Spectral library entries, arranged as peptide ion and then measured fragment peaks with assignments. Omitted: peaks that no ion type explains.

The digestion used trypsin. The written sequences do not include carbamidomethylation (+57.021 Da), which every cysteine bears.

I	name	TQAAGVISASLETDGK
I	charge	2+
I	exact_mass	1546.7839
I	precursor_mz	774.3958
[1547.781]=100 precursor
[1020.530]=22 y10
[907.430]=15 y9
[820.408]=20 y8
[749.361]=14 y7
[728.390]=9 b8
[662.320]=5 y6
[641.349]=7 b7
[624.319]=7 y13²⁺
[623.350]=5 b7-H2O
[549.254]=5 y5
[528.273]=27 b6
[510.256]=7 b6-H2O
[429.205]=9 b5
[420.204]=10 y4
[301.146]=5 b3
[283.139]=6 b3-H2O
Match confidence: near certain